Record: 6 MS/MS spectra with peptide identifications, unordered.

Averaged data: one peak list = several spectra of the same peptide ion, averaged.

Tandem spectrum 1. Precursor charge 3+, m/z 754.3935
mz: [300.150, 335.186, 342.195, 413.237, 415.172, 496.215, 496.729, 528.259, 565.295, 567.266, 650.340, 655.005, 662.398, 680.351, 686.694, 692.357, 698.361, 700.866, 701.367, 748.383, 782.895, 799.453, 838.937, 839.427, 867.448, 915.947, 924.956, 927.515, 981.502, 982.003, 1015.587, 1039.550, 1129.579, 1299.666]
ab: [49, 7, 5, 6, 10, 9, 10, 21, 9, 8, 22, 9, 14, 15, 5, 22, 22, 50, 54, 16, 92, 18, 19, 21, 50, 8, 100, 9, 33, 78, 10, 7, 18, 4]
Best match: GELLDGLYTGIN[+0.9840]SQHITLTSK
ID confidence: 0.90
Alternatives: GELLDGLYTGINSQ[+0.9840]HITLTSK 0.10
Localization is not certain.
Molecular formula: C99H161N25O35
Bonds covered: 12 of 20
Assignments for the first candidate: 300.150 (b3), 335.186 (y3), 342.195 (int(LLD)), 413.237 (b4), 528.259 (b5), 565.295 (y10 2+), 567.266 (b6-H2O), 650.340 (y12 2+), 662.398 (y6), 680.351 (b7-H2O), 692.357 (y13-NH3 2+), 698.361 (b7), 700.866 (y13 2+), 701.367 (y13 2+ isotope), 748.383 (parent-H2O 3+), 799.453 (y7), 838.937 (y15 2+), 839.427 (y15 2+ isotope), 867.448 (y16 2+), 915.947 (y17-H2O 2+), 924.956 (y17 2+), 927.515 (y8), 981.502 (y18 2+), 1129.579 (y10), 1299.666 (y12)

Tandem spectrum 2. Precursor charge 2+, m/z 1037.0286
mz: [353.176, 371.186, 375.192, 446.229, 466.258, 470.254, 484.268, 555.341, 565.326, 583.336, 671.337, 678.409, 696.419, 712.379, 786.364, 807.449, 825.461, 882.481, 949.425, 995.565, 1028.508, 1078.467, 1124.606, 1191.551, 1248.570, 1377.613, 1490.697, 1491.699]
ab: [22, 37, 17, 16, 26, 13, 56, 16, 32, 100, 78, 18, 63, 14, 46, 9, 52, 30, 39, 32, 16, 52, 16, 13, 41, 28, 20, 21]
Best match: EQLLVIEGIEYDPQANNK
ID confidence: 0.99
Molecular formula: C91H145N23O32
Bonds covered: 12 of 17
Assignments: 353.176 (b3-H2O), 371.186 (b3), 375.192 (y3), 446.229 (y4), 466.258 (b4-H2O), 484.268 (b4), 555.341 (a5), 565.326 (b5-H2O), 583.336 (b5), 671.337 (y6), 678.409 (b6-H2O), 696.419 (b6), 786.364 (y7), 807.449 (b7-H2O), 825.461 (b7), 882.481 (b8), 949.425 (y8), 995.565 (b9), 1028.508 (parent-NH3 2+), 1078.467 (y9), 1124.606 (b10), 1191.551 (y10), 1248.570 (y11), 1377.613 (y12), 1490.697 (y13), 1491.699 (y13 isotope)

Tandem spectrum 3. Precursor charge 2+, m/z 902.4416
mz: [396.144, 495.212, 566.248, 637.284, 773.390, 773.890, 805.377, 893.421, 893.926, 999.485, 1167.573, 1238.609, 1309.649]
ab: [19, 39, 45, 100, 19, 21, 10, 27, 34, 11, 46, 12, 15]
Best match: EEHVAAPAPAVEETPEK
ID confidence: 0.90
Molecular formula: C78H122N20O29
Bonds covered: 6 of 16
Assignments: 396.144 (b3), 495.212 (b4), 566.248 (b5), 637.284 (b6), 773.390 (y15 2+), 773.890 (y15 2+ isotope), 805.377 (b8), 893.421 (parent-H2O 2+), 893.926 (parent-H2O 2+ isotope), 999.485 (y9), 1167.573 (y11), 1238.609 (y12), 1309.649 (y13)

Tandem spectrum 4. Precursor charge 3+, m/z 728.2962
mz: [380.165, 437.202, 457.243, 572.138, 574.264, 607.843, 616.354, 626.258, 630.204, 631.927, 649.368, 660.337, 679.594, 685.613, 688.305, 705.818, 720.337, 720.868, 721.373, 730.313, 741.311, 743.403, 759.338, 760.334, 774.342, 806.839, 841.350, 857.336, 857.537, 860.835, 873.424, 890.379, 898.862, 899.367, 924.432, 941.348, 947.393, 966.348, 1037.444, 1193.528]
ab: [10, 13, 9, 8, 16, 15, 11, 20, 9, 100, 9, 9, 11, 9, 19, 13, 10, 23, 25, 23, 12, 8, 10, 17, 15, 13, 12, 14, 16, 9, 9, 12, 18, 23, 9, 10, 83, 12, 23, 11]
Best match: EC[+57.0215]PN[+0.9840]AEC[+57.0215]GAGVFMANHFDR
ID confidence: 0.99
Molecular formula: C90H131N27O31S3
Bonds covered: 11 of 18
Assignments: 437.202 (y3), 574.264 (y4), 630.204 (int(PN[+0.9840]AEC[+57.0215]G)), 631.927 (y17 3+), 688.305 (y5), 741.311 (y13 2+), 759.338 (y6), 841.350 (y15 2+), 890.379 (y7), 898.862 (y16 2+), 899.367 (y16 2+ isotope), 947.393 (y17 2+), 1037.444 (y8), 1193.528 (y10)

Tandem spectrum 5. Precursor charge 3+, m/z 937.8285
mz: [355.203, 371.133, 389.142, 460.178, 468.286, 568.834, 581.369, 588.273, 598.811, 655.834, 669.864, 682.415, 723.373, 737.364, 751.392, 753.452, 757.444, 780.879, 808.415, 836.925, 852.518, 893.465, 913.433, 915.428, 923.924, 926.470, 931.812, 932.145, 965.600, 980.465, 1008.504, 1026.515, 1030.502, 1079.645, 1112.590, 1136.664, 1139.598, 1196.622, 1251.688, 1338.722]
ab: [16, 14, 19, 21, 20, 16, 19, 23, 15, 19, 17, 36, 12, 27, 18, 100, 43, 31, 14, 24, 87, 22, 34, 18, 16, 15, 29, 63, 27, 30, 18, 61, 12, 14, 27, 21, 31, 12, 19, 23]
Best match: EMQAKPDLIIGNYSDGNLVATLLAHK
ID confidence: 0.99
Molecular formula: C124H203N33O39S
Bonds covered: 19 of 25
Assignments: 355.203 (y3), 371.133 (b3-H2O), 389.142 (b3), 460.178 (b4), 468.286 (y4), 568.834 (y11 2+), 581.369 (y5), 588.273 (b5), 598.811 (b11 2+), 655.834 (b12 2+), 669.864 (y13 2+), 682.415 (y6), 737.364 (b13 2+), 751.392 (y14 2+), 753.452 (y7), 780.879 (b14 2+), 808.415 (y15 2+), 836.925 (y16 2+), 852.518 (y8), 893.465 (y17 2+), 913.433 (b8), 923.924 (b17 2+), 931.812 (parent-H2O 3+), 932.145 (parent-NH3 3+), 965.600 (y9), 980.465 (b18 2+), 1008.504 (b9-H2O), 1026.515 (b9), 1079.645 (y10), 1112.590 (y21 2+), 1136.664 (y11), 1139.598 (b10), 1196.622 (b11), 1251.688 (y12), 1338.722 (y13)

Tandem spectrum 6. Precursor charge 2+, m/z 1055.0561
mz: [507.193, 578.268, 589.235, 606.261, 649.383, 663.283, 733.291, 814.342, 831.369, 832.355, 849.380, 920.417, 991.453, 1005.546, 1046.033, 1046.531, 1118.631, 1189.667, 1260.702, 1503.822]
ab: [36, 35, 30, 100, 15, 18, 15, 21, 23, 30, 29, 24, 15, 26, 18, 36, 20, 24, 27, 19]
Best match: FMNNVGSVAALNELEILFK
ID confidence: 0.90
Molecular formula: C96H153N23O28S
Bonds covered: 8 of 18
Assignments: 507.193 (b4), 578.268 (a5), 589.235 (b5-NH3), 606.261 (b5), 649.383 (y5), 663.283 (b6), 733.291 (b7-NH3), 831.369 (b8-H2O), 832.355 (b8-NH3), 849.380 (b8), 920.417 (b9), 991.453 (b10), 1005.546 (y8), 1046.033 (parent-H2O 2+), 1046.531 (parent-NH3 2+), 1118.631 (y9), 1189.667 (y10), 1260.702 (y11), 1503.822 (y14)

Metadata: In terms of species, the sample is from Zea mays. Fragmentation method: CID.